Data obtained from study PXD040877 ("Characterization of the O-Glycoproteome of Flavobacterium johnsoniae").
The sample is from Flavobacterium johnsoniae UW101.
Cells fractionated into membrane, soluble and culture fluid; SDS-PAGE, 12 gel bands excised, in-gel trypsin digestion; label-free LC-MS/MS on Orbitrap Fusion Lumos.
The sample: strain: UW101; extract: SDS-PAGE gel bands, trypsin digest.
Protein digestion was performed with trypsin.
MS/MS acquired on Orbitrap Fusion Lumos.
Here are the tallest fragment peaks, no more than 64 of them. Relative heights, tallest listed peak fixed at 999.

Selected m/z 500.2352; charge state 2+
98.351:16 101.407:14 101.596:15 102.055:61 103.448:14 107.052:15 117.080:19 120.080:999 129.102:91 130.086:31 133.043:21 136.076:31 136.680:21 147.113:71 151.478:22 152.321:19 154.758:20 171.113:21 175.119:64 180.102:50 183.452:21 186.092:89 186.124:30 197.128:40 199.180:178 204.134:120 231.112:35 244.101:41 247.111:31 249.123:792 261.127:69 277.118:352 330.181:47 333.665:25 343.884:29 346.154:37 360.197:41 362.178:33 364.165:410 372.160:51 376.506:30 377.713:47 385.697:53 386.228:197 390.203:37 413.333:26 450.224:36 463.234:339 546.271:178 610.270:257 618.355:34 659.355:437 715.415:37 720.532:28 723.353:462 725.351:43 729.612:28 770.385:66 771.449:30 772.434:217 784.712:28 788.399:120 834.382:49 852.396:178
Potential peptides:
#1 FELM[+15.9949]VC[+57.0215]GK	confident
PTMs: oxidation on M4 and carbamidomethylation on C6 | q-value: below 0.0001 | Precursor neutral mass: 998.456 Da
Peaks accounted for: 147.11 (y1); 204.13 (y2); 364.17 (y3); 463.23 (y4); 610.27 (y5); 723.35 (y6); 362.18 (y6^2); 852.40 (y7); 277.12 (b2); 390.20 (b3); 129.10 (y1-H2O); 130.09 (y1-NH3); 186.12 (y2-H2O); 346.15 (y3-H2O); 546.27 (y5-CH4SO); 659.36 (y6-CH4SO); 330.18 (y6-CH4SO^2); 788.40 (y7-CH4SO); 834.38 (y7-H2O); 249.12 (a2); 247.11 (int. M[+15.9949]V); 261.13 (int. LM[+15.9949]); 360.20 (int. LM[+15.9949]V); 102.06 (imm. E); 120.08 (imm. F); 133.04 (imm. C(cam))